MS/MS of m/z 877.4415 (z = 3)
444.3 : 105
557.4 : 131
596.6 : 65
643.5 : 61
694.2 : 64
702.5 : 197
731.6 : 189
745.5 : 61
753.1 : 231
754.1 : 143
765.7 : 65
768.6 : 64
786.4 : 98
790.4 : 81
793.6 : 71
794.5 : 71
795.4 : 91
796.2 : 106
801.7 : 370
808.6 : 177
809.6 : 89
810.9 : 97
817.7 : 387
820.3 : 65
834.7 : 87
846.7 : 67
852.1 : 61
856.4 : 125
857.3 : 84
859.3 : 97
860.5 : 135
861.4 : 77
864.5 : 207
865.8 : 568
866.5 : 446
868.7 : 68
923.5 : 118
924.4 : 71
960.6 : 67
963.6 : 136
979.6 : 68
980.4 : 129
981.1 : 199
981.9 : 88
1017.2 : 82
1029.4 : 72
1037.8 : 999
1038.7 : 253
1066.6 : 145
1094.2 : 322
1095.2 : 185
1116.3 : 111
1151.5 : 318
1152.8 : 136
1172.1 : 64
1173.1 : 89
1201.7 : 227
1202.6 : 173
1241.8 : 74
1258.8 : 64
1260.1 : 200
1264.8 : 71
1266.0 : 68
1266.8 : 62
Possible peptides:
#1 IDTNLNNVIETHN(+0.98)STVANAFGLSGK [90%]
Modifications: deamidation on N13; Molecular formula: C112H180N32O41; Monoisotopic mass: 2629.2984 Da; Precursor error: +1.6 ppm; Intensity explained: 47%; Cleavages seen: 10 of 24; Order taken from the database: I1-D2, T3-N4, V8-I9, H12-T15, N18-K25
Fragment assignments:
| m/z | ion |
|---|---|
| 793.6 | y8 |
| 864.5 | y9 |
| 963.6 | y10 |
| 702.5 | y14 2+ |
| 753.1 | y15 2+ |
| 817.7 | y16 2+ |
| 923.5 | y18 2+ |
| 1037.8 | y20 2+ |
| 1094.2 | y21 2+ |
| 1201.7 | y23 2+ |
| 801.7 | y23 3+ |
| 444.3 | b4 |
| 557.4 | b5 |
| 834.7 | b15 2+ |
| 808.6 | y16-H2O 2+ |
| 979.6 | b9-H2O |
| 731.6 | b13-H2O 2+ |
| 643.5 | a6 |
| 980.4 | y19 2+ or b9-NH3 |
| 1151.5 | y22 2+ or y12 |

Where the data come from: Species in the dataset: Bathymodiolus thermophilus and Bathymodiolus azoricus. Sample details: material: gill tissue. Proteolytic enzyme: trypsin. Expect fragment mass errors of up to 0.5 m/z.